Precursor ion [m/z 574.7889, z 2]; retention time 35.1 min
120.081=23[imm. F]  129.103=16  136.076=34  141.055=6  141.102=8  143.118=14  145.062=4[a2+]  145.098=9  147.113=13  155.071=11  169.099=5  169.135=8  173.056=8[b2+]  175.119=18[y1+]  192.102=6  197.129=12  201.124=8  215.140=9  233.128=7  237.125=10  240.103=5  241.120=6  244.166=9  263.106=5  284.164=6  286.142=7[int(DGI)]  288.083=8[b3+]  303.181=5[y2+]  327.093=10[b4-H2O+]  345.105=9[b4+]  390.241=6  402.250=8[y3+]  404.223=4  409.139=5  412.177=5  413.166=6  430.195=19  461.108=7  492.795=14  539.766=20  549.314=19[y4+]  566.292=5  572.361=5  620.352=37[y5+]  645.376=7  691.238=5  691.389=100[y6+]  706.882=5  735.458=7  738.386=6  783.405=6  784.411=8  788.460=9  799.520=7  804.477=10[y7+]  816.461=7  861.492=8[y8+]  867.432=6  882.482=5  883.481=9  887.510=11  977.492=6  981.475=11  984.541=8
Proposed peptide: GN(+0.98)DGIAAFVQR
Reliability: near certain
Modified residues: deamidation on N2 | Theoretical neutral mass: 1147.5622 Da | Mass error: +0.9 ppm | Bond coverage: 9 of 10 | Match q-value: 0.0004 | Residues whose order the peaks leave open: G1-N2

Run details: Cleaved with trypsin. The instrument in this experiment was LTQ Orbitrap Elite; ions were fragmented by HCD.